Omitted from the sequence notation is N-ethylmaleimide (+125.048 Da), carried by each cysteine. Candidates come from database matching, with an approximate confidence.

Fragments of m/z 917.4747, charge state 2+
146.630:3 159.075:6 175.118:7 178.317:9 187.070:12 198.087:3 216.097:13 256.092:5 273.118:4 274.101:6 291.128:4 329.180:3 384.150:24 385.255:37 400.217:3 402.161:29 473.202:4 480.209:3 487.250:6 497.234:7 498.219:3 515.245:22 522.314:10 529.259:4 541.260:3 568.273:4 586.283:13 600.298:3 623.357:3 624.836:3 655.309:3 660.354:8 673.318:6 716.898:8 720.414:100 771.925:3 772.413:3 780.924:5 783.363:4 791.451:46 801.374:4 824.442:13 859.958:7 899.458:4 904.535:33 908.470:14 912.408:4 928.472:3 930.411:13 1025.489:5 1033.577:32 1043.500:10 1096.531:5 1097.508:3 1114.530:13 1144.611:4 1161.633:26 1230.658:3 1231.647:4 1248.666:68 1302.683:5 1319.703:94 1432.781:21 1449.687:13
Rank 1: N(deam)ASQIASQELAPTHPIR
Posterior probability: 0.99
Modified residues: deamidation on N1
Formula: C78H128N24O27
Explained intensity: 95%
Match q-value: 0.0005
Measured neutral mass: 1832.935 Da
Assignments:
mz,ion
159.075,a2
175.118,y1
187.070,b2
198.087,internal SQ-H2O
216.097,internal SQ
256.092,b3-H2O
274.101,b3
329.180,internal SQI
384.150,b4-H2O
385.255,y3
400.217,internal ASQI
402.161,b4
487.250,a5
497.234,b5-H2O
498.219,b5-NH3
515.245,b5
522.314,y4
568.273,b6-H2O
586.283,b6
623.357,y5
624.836,y11++
655.309,b7-H2O
660.354,y12++
673.318,b7
716.898,y13++
720.414,y6
771.925,y14-H2O++
772.413,y14-NH3++
780.924,y14++
783.363,b8-H2O
791.451,y7
801.374,b8
824.442,y15++
859.958,y16++
904.535,y8
908.470,precursor-H2O++
912.408,b9-H2O
930.411,b9
1025.489,b10-H2O
1033.577,y9
1043.500,b10
1096.531,b11-H2O
1097.508,b11-NH3
1114.530,b11
1144.611,y10-NH3
1161.633,y10
1230.658,y11-H2O
1231.647,y11-NH3
1248.666,y11
1302.683,y12-NH3
1319.703,y12
1432.781,y13
1449.687,b14

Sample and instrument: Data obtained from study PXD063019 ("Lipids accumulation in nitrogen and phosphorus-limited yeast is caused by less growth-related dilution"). The study's record names Yarrowia lipolytica and Rhodotorula toruloides. Experimental condition: strain: IFO0880; material: cells; method: label-free data-dependent acquisition, Orbitrap Fusion Lumos. Proteins were cut into peptides with trypsin. Precursor fragmentation: HCD.